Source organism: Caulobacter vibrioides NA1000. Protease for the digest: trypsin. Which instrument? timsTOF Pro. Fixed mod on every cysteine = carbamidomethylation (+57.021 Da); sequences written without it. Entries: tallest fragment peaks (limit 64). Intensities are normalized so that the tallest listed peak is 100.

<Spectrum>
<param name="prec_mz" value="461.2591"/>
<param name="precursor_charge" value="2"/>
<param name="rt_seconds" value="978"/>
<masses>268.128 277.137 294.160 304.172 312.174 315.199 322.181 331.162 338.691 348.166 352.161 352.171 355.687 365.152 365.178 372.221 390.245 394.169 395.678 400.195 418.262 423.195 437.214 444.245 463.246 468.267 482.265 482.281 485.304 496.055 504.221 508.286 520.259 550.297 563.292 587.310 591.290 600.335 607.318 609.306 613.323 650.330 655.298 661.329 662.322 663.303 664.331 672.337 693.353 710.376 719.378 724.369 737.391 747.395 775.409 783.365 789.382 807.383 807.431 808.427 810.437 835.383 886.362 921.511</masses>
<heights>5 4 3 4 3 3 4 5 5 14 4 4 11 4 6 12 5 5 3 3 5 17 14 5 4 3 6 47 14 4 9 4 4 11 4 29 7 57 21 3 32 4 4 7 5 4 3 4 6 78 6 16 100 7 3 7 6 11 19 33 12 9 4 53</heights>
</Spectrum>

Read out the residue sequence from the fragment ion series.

Precursor: m/z 461.2591; charge: 2+; neutral mass: 920.504 Da.

y ladder, starting at 19.018 for water plus a proton, read from the C-terminus:
y 315.199: +296.181 = residues left unassigned
y 372.221: +57.022 = G
y 485.304: +113.083 = L/I
y 600.335: +115.031 = D
y 737.391: +137.056 = H
y 808.427: +71.036 = A
Last y ion to MH+: 113.08 = L/I

b series, reading in from the N-terminus, initial value a proton (1.007):
b 322.181: +321.174 = residues left unassigned
b 437.214: +115.033 = D
b 550.297: +113.083 = L/I
b 607.318: +57.021 = G
b 775.409: +168.091 = maybe A + P; order not shown
Last b -> MH+ - H2O (whole peptide): 128.09 = K

Combined: LAHDLG[gap 168.091]K. These steps give only the mass of each gap. Read L as L or I.

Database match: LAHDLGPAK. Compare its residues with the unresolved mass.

168.091: PA, 168.090 by calculation
The peptide's calculated mass is 920.508 Da.

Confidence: 99%
Peak annotations: 304.172 (b3-H2O) | 315.199 (y3) | 322.181 (b3) | 372.221 (y4) | 423.195 (int(HDLG)) | 437.214 (b4) | 485.304 (y5) | 550.297 (b5) | 600.335 (y6) | 607.318 (b6) | 719.378 (y7-H2O) | 737.391 (y7) | 775.409 (b8) | 808.427 (y8) | 921.511 (precursor)